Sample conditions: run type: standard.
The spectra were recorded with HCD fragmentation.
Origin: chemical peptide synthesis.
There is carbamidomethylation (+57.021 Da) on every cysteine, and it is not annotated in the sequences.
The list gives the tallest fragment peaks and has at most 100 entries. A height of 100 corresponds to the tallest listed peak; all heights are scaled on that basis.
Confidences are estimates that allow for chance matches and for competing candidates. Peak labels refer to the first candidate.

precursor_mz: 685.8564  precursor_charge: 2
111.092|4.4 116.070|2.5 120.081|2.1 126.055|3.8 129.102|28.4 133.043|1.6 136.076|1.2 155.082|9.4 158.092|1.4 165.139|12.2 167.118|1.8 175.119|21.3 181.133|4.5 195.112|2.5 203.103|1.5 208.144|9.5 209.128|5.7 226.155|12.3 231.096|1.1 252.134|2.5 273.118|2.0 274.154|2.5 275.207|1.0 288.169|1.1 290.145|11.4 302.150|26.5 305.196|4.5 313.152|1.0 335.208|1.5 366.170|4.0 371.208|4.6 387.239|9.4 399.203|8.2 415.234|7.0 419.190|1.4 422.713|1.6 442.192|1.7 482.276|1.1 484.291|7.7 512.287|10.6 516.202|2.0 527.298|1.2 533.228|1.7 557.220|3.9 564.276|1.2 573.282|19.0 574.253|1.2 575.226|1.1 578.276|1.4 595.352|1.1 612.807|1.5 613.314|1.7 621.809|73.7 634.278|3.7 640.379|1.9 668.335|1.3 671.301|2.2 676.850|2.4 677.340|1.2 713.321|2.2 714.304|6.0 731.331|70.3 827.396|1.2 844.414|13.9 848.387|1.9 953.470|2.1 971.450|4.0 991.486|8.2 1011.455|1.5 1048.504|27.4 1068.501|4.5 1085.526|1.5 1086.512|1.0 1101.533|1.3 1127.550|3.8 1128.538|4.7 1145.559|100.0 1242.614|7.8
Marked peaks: 175.119 -> y1+ +R | 290.145 -> y2+ +D | 419.190 -> y3+ +E | 533.228 -> y4+ +N | 634.278 -> y5+ +T | 731.331 -> y6+ +P | 366.170 -> y6++ | 844.414 -> y7+ +L | 422.713 -> y7++ | 991.486 -> y8+ +F | 1048.504 -> y9+ +G | 1145.559 -> y10+ +P | 573.282 -> y10++ | 1242.614 -> y11+ +P | 621.809 -> y11++ | 226.155 -> b2+ +KP | 527.298 -> b5+ +PGF | 640.379 -> b6+ +L | 158.092 -> y1-NH3+ | 273.118 -> y2-NH3+ | 516.202 -> y4-NH3+ | 713.321 -> y6-H2O+ | 714.304 -> y6-NH3+ | 827.396 -> y7-NH3+ | 1127.550 -> y10-H2O+ | 1128.538 -> y10-NH3+ | 564.276 -> y10-H2O++ | 612.807 -> y11-H2O++ | 208.144 -> b2-H2O+ | 209.128 -> b2-NH3+ | 305.196 -> b3-H2O+ | 676.850 -> parent-H2O++ | 677.340 -> parent-NH3++ | 155.082 -> internal-PG | 167.118 -> internal-PP-CO | 195.112 -> internal-PP | 252.134 -> internal-PPG | 302.150 -> internal-PGF | 313.152 -> internal-PTN | 399.203 -> internal-PPGF | 415.234 -> internal-PGFL | 442.192 -> internal-PTNE | 512.287 -> internal-PPGFL | 557.220 -> internal-PTNED | 120.081 -> imm(F) | 613.314 -> y11-H2O++ iso1
Sequences that fit:
- KPPGFLPTNEDR - 99%
Modified residues: none; Molecular formula: C61H95N17O19; Share of listed intensity explained: 81%; Bonds covered: 11 of 11